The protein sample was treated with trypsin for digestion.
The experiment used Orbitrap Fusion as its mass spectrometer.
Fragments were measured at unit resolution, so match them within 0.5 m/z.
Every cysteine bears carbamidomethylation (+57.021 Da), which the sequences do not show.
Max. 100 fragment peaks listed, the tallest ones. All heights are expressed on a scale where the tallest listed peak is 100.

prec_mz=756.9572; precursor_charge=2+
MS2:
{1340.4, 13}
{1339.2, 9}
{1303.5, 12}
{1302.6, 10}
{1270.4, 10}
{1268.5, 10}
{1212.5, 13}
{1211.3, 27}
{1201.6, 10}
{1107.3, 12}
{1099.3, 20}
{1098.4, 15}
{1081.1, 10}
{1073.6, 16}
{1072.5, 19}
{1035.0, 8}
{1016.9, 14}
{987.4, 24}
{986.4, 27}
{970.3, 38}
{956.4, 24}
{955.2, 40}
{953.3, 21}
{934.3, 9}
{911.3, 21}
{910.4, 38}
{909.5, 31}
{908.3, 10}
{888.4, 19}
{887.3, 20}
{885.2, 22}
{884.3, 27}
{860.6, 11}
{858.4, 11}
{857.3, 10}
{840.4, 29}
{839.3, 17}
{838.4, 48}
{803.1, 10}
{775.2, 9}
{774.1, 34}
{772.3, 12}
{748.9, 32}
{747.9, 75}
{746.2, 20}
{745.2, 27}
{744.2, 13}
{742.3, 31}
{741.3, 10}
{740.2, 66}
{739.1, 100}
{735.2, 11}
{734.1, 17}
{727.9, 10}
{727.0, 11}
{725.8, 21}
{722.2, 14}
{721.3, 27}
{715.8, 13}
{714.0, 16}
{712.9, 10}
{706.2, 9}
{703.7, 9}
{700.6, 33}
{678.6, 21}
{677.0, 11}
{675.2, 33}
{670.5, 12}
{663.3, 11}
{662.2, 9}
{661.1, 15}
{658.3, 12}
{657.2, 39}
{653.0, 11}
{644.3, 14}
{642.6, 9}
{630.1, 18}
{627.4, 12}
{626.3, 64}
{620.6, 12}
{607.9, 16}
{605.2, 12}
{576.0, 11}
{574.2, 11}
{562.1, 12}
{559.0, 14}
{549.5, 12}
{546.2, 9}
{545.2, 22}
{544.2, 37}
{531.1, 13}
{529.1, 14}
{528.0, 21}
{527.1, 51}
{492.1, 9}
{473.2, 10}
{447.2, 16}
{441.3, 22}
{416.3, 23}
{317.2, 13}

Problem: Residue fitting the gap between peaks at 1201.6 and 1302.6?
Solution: The residue mass of threonine (T) is 101.0, which matches the gap of 101.0.

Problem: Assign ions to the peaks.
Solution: 527.1 is y5, 626.3 is y6 +V, 838.4 is y8 +VL, 909.5 is y9 +A, 1072.5 is y10 +Y, 1201.6 is y11 +E, 1302.6 is y12 +T, 700.6 is y13²⁺ +P, 675.2 is b6, 774.1 is b7 +V, 887.3 is b8 +L, 986.4 is b9 +V, 657.2 is b6-H2O, 747.9 is parent-H2O²⁺, 528.0 is y5 13C, 627.4 is y6 13C, 658.3 is b6-H2O 13C, 775.2 is b7 13C, 839.3 is y8 13C, 1073.6 is y10 13C

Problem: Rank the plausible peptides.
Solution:
#1 LPTEYAVLVPIAVK 0.99

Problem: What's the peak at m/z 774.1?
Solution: The annotation at m/z 774.1 is b7, which stands for the first 7 residues (LPTEYAV), charge 1+.

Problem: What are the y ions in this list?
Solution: y5, y6, y8, y9, y10, y11, y12 and y13.